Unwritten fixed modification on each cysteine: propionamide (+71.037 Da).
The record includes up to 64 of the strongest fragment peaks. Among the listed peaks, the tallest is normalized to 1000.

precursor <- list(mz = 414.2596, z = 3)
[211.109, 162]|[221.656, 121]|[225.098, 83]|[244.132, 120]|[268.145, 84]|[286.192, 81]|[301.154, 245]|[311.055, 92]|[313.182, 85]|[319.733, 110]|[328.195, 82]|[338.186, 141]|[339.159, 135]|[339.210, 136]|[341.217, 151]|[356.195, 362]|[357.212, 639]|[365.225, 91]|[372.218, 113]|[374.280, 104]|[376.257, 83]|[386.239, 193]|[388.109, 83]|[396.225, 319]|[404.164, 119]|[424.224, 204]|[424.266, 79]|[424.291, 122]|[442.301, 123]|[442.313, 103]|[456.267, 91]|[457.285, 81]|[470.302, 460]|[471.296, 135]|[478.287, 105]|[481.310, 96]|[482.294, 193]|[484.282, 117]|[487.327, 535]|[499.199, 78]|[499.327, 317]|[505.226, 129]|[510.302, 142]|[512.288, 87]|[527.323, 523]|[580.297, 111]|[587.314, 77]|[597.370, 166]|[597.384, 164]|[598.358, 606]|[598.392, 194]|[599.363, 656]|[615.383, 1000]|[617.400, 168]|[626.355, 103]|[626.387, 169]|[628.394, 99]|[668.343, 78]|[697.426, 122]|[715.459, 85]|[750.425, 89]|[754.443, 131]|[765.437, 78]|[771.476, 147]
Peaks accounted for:
- 487.33: y4
- 615.38: y5 +Q
- 771.48: y7 +GV
- 386.24: y7 2+
- 499.33: y9 2+ +LI
- 244.13: b2 +KD
- 357.21: b3 +L
- 470.30: b4 +I
- 527.32: b5 +G
- 626.39: b6 +V
- 754.44: b7 +Q
- 598.36: y5-NH3
- 697.43: y6-NH3
- 510.30: b5-NH3
- 482.29: b9-H2O 2+
- 598.39: a6
- 341.22: internal NLL
- 356.20: internal QNL
Best candidate: KDLIGVQNLLK
How sure: 0.99
Calculated monoisotopic mass: 1239.7551 Da; Mass error: +1.5 ppm; Backbone bonds with an ion: 6 of 10; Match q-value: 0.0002; Species: Homo sapiens; Observed mass: 1239.757 Da

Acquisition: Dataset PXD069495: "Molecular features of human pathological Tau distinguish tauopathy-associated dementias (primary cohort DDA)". Material from Homo sapiens was analysed. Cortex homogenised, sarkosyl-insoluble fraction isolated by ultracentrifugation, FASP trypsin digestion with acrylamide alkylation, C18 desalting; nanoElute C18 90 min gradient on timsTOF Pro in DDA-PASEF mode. The sample: material: cerebral cortex; clinical group: Alzheimer disease; extract: sarkosyl-insoluble fraction. Proteolysis: trypsin. The instrument in this experiment was timsTOF Pro.